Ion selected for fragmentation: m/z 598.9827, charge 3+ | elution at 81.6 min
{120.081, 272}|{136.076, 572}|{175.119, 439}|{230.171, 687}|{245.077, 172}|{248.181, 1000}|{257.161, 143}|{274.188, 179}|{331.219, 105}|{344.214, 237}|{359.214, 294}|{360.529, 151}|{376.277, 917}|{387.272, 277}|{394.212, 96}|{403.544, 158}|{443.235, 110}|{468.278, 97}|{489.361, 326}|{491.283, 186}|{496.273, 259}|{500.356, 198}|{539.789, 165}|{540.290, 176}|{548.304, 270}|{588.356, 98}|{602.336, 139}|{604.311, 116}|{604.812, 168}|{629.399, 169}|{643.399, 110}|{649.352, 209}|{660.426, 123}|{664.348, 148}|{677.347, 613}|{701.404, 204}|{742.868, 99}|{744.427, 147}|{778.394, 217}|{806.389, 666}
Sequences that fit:
  [TMT6plex]-NFGEEVDDGNLK[TMT6plex] (prob. 99%)
PTMs: a TMT 6/10/11-plex tag on the N-terminus and a TMT 6/10/11-plex tag on K12 | Molecular formula: C72[13C]8H125N17[15N]2O27 | Mass error: +3.4 ppm | Share of listed intensity explained: 45% | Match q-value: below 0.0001 | Source protein: Polyadenylate-binding protein (Pabpc4, Q6PHQ9) | Species: Mus musculus | Neutral mass: 1793.926 Da | Order not shown by the fragments: V6-D8, G9-N10
Peaks accounted for:
376.277: y1
489.361: y2
660.426: y4
344.214: b1
491.283: b2
548.304: b3
677.347: b4
806.389: b5
643.399: y4-17
649.352: a4
778.394: a5
120.081: imm(F)
230.171: tag ion

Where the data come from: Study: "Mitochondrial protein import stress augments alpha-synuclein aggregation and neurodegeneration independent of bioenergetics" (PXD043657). Sample: Mus musculus. Proteolytic enzyme: trypsin. Instrument | Orbitrap Fusion Lumos.